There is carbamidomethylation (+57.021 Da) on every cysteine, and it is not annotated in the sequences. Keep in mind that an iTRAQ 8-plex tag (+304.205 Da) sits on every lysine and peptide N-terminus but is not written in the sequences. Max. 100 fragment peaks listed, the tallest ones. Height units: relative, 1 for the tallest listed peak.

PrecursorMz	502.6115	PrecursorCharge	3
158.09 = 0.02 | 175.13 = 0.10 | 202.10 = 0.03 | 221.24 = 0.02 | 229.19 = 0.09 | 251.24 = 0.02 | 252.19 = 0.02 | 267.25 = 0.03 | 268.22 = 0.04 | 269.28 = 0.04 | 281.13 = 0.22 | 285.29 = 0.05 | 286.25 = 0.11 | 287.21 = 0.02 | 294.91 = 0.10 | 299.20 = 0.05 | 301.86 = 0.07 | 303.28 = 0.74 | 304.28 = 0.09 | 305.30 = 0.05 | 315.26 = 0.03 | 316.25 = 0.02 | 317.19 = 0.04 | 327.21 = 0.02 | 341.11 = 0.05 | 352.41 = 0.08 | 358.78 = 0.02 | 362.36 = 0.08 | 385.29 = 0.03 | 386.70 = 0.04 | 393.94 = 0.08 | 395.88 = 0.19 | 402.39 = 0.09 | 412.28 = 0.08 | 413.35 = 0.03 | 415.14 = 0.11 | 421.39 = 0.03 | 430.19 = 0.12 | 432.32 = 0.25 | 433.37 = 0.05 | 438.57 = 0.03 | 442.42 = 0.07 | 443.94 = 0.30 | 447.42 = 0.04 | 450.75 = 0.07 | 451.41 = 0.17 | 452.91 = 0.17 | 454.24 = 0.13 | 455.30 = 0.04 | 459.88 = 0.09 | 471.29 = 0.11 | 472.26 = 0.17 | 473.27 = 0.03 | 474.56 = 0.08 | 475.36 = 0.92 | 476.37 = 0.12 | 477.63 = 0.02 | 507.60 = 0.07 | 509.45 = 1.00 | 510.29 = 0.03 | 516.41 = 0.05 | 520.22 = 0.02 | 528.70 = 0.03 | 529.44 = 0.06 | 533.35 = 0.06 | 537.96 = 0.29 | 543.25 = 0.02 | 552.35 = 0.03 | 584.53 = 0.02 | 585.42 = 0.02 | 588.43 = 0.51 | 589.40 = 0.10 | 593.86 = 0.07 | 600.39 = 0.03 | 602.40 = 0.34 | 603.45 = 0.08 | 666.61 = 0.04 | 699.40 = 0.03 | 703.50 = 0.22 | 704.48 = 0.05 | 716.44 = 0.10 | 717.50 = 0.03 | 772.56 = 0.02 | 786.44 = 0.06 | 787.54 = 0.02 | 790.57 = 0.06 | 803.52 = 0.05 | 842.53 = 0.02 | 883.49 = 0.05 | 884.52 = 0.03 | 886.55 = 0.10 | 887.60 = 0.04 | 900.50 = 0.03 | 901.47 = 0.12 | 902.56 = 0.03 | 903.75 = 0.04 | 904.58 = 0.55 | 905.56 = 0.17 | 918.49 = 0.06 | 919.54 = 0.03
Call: GIIDSNIGEQR (high)
Monoisotopic mass: 1504.8152 Da
Precursor mass error: -1.7 ppm
Backbone bonds with an ion: 10 of 10
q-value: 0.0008
Protein match: Plasma membrane calcium-transporting ATPase 4 (Atp2b4, Q64542)
Location: 767-777
Observed mass: 1504.813 Da
Stretches of unproven order: none
Explained peaks:
m/z 175.13: y1
m/z 286.25: y2-NH3
m/z 294.91: b3++
m/z 303.28: y2
m/z 358.78: y6++
m/z 362.36: b1
m/z 395.88: b5++
m/z 402.39: y7++
m/z 432.32: y3
m/z 433.37: y3 13C
m/z 443.94: b6-H2O++
m/z 447.42: a2
m/z 452.91: b6++
m/z 459.88: y8++
m/z 471.29: y4-H2O
m/z 472.26: y4-NH3
m/z 473.27: y4-NH3 13C
m/z 475.36: b2
m/z 476.37: b2 13C
m/z 509.45: b7++
m/z 537.96: b8++
m/z 588.43: b3
m/z 589.40: b3 13C
m/z 602.40: y5 or b9++
m/z 703.50: b4
m/z 704.48: b4 13C
m/z 716.44: y6
m/z 717.50: y6 13C
m/z 772.56: b5-H2O
m/z 790.57: b5
m/z 803.52: y7
m/z 886.55: b6-H2O
m/z 887.60: b6-H2O 13C
m/z 901.47: y8-NH3
m/z 902.56: y8-NH3 13C
m/z 904.58: b6
m/z 905.56: b6 13C
m/z 918.49: y8
m/z 919.54: y8 13C

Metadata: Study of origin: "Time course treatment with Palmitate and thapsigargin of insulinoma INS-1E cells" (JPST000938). Species of origin: Rattus rattus. The sample: material: INS-1E insulinoma cells; strain: INS-1E. Proteolysis: trypsin. The peptide ions were fragmented by CID; the mass spectrometer was LTQ Orbitrap Velos. Expect fragment mass errors of up to 0.5 m/z.